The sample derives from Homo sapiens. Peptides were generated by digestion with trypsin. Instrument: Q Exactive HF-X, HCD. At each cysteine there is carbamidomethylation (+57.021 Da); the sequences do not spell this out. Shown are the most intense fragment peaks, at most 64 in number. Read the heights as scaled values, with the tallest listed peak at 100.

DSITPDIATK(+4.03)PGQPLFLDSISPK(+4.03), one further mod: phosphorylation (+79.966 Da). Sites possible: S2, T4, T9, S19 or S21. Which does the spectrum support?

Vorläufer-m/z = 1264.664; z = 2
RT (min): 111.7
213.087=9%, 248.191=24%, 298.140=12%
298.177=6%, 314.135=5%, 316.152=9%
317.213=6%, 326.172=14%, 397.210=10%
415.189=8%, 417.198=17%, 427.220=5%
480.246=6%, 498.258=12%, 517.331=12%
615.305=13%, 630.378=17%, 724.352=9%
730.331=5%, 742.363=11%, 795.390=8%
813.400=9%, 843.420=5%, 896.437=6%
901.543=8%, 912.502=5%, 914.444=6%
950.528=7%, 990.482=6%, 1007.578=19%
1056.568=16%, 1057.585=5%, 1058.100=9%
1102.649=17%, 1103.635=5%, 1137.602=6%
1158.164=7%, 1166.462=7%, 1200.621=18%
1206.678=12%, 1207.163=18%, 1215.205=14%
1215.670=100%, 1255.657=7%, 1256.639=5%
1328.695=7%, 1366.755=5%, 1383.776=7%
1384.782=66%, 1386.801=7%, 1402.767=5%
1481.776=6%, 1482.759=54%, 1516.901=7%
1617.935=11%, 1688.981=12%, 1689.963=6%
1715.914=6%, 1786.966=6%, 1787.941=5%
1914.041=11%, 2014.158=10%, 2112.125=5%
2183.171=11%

Looking at y3 at 415.189 and b20++ at 1057.585, the match is with S21, not with S19. There is a fit between y5 at 615.305, y13 at 1482.759 and b18 at 1914.041 and S21, and none between y5 at 615.305, y13 at 1482.759 and b18 at 1914.041 and T9. Looking at b4 at 417.198, y19++ at 1056.568 and y13 at 1482.759, the match is with S21, not with T4. The site is S21: DSITPDIATK(+4.03)PGQPLFLDSIS(+79.97)PK(+4.03).

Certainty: 99%
Labelled peaks: internal PD = 213.087 | y2 = 248.191 | b3-H2O = 298.140 | internal TPD = 314.135 | b3 = 316.152 | y3-H3PO4 = 317.213 | internal PDI = 326.172 | internal PDIA = 397.210 | y3 = 415.189 | b4 = 417.198 | internal ITPD = 427.220 | internal PDIAT = 498.258 | y5-H3PO4 = 517.331 | y5 = 615.305 | internal PDIATK(+4.03) = 630.378 | b7-H2O = 724.352 | y6 = 730.331 | b7 = 742.363 | b8-H2O = 795.390 | b8 = 813.400 | y7 = 843.420 | b9-H2O = 896.437 | y17-H3PO4++ = 901.543 | b9 = 914.444 | y17++ = 950.528 | y8 = 990.482 | y19-H3PO4++ = 1007.578 | y19++ = 1056.568 | b20++ = 1057.585 | y20-H3PO4++ = 1058.100 | y10-H3PO4 = 1102.649 | y22-H3PO4++ = 1158.164 | y22++ = 1207.163 | parent-H3PO4++ = 1215.670 | parent-H2O++ = 1255.657 | b13 = 1328.695 | y13-H3PO4 = 1384.782 | y13 = 1482.759 | y14-H3PO4 = 1516.901 | y15-H3PO4 = 1617.935 | y16-H3PO4 = 1688.981 | y15 = 1715.914 | y16 = 1786.966 | b18 = 1914.041 | y19-H3PO4 = 2014.158 | y19 = 2112.125 | b21-H3PO4 = 2183.171